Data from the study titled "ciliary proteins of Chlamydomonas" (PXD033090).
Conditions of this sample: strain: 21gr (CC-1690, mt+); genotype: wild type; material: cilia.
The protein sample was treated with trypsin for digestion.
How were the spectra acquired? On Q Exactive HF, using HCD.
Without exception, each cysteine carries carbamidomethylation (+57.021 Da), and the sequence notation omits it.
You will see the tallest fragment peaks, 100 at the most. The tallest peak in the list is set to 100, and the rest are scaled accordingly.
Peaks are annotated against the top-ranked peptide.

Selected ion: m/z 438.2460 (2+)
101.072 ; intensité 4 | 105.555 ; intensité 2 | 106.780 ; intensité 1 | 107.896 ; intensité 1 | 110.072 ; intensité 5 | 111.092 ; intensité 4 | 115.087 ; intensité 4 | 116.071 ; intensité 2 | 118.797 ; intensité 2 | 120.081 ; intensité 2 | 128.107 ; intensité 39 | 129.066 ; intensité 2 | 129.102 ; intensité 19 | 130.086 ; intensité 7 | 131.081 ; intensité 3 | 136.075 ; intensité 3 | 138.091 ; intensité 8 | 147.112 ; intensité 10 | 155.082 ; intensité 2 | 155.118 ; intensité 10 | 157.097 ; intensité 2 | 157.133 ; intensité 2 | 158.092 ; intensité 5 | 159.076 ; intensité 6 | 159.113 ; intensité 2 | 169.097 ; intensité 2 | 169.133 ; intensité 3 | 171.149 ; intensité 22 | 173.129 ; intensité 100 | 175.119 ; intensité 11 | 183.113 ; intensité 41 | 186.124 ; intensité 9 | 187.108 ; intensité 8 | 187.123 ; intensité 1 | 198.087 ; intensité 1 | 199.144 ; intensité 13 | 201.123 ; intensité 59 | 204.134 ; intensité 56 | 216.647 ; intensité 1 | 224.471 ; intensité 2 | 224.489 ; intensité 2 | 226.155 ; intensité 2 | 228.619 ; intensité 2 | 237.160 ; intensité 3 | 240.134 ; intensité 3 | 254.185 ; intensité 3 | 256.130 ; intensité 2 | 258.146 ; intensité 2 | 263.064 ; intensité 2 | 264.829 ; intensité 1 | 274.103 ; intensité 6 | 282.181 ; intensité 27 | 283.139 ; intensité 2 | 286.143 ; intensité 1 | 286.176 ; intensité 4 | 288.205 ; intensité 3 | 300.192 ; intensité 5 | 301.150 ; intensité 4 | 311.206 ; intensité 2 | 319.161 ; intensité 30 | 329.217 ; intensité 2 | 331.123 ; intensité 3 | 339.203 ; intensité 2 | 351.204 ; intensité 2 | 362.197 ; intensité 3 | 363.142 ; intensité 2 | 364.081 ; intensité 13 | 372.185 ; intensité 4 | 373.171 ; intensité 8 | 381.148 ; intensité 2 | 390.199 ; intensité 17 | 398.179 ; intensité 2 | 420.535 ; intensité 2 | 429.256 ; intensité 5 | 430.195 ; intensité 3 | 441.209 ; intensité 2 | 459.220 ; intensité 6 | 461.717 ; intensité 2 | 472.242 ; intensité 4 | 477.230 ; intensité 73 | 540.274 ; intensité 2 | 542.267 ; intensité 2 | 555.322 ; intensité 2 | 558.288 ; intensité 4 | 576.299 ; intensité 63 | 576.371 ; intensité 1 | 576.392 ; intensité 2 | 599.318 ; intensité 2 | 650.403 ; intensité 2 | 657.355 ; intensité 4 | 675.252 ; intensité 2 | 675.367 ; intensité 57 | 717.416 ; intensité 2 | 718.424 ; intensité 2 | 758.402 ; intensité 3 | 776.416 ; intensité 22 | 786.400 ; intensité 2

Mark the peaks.
  129.10 y1-18
  130.09 y1-17
  131.08 internal-SA-28
  147.11 y1
  159.08 internal-SA
  171.15 internal-VV-28
  173.13 a2
  183.11 b2-18
  186.12 y2-18
  187.11 y2-17
  199.14 internal-VV
  201.12 b2
  204.13 y2
  240.13 internal-VSA-18
  258.15 internal-VSA
  274.10 internal-SAD
  282.18 b3-18
  286.18 internal-VVS
  300.19 b3
  301.15 y3-18
  319.16 y3
  331.12 internal-SADG
  372.19 y4-18
  373.17 y4-17
  390.20 y4
  459.22 y5-18
  477.23 y5
  558.29 y6-18
  576.30 y6
  657.36 y7-18
  675.37 y7
  758.40 y8-18
  776.42 y8

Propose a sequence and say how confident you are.
VTVVSADGK
Conf.: almost certain

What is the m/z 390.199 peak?
m/z 390.199, ion y4, the last 4 residues (ADGK), charge 1+.

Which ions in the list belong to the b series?
b2 and b3.

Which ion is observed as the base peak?
m/z 173.129 = a2; the first 2 residues (VT), charge 1+, minus CO.